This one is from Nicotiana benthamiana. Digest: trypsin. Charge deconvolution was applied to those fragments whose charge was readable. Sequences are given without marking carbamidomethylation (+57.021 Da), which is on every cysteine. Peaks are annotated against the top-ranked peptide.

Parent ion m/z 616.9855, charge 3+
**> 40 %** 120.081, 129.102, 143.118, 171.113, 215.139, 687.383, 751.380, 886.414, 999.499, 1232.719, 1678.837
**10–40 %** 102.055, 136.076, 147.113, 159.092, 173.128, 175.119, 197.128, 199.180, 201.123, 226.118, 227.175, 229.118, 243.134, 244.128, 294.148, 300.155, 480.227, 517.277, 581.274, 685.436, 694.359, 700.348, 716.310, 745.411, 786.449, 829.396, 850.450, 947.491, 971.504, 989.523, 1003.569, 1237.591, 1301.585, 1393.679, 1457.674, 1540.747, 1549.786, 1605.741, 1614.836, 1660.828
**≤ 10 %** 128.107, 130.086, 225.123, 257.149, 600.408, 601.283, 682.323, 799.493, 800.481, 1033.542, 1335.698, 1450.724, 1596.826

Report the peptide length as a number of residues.
16 residues long.

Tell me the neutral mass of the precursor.
1847.935 Da = 3 × (m/z − 1.00728).

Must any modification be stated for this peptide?
Yes, the peptide has oxidation on M15.

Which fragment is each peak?
147.113 (y1+ +K), 294.148 (y2+ +M(ox)), 480.227 (y3+ +W), 581.274 (y4+ +T), 694.359 (y5+ +L), 751.380 (y6+ +G), 850.450 (y7+ +V), 1335.698 (y11+), 1450.724 (y12+ +D), 1549.786 (y13+ +V), 1678.837 (y14+ +E), 171.113 (b2+ +AV), 300.155 (b3+ +E), 886.414 (b8+), 999.499 (b9+ +I), 129.102 (y1-H2O+), 130.086 (y1-NH3+), 517.277 (y4-CH4SO+), 687.383 (y6-CH4SO+), 786.449 (y7-CH4SO+), 1614.836 (y14-CH4SO+), 1660.828 (y14-H2O+), 143.118 (a2+), 971.504 (a9+), 197.128 (internal LT-H2O), 201.123 (internal VE-CO), 215.139 (internal LT), 229.118 (internal VE), 244.128 (internal DK), 102.055 (Imm-E), 159.092 (Imm-W)

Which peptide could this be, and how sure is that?
AVEVDKEDIVGLTWM(ox)K, 99%

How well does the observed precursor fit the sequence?
Compared with the calculated m/z (616.9852), the error amounts to +0.4 ppm.

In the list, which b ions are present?
b2, b3, b8 and b9.